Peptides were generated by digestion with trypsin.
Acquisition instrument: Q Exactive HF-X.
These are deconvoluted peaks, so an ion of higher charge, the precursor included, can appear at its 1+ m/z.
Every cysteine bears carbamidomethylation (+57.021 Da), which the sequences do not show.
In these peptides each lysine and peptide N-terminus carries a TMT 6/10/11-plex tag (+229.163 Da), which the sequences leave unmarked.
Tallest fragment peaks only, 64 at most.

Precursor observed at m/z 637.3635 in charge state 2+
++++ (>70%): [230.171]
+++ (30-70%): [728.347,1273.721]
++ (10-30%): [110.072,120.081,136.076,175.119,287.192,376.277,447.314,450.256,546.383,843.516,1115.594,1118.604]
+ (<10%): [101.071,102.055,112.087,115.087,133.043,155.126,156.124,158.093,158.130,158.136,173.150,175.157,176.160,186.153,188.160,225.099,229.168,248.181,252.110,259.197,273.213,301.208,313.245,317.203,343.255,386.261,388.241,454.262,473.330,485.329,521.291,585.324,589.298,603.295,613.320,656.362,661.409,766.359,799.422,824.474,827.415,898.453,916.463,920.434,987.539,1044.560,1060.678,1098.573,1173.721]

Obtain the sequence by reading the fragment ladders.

The precursor's neutral mass is 1272.712 Da, given m/z 637.3635 and charge 2+.

y series, C-terminal residue first, counted from water plus a proton (19.018):
y1 376.277: +357.259 = K(+229.16)
y2 447.314: +71.037 = A
y3 546.383: +99.069 = V
y4 661.409: +115.026 = D
y5 824.474: +163.065 = Y
y6 987.539: +163.065 = Y
Going from the last y ion to the whole peptide (MH+): 286.18 = G with the terminal +229.16

b ladder as read from the N-terminus, with a proton (1.007) as the base:
b1 287.192: +286.185 = G with the terminal +229.16
b2 450.256: +163.064 = Y
b3 613.320: +163.064 = Y
b4 728.347: +115.027 = D
b5 827.415: +99.068 = V
b6 898.453: +71.038 = A
Beyond the last b ion, up to the whole peptide (MH+, less water): 357.26 = K(+229.16)

GYYDVAK is the matched peptide, and its calculated mass is 1272.712 Da.

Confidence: secure
Fragment assignments: immonium Y 136.076, whole tag 230.171, a1 259.197, b1 287.192, y1 376.277, y2 447.314, b2 450.256, y3 546.383, a3 585.324, b3 613.320, y4 661.409, b4 728.347, a5 799.422, y5 824.474, b5 827.415, b6 898.453, y6 987.539, precursor 1273.721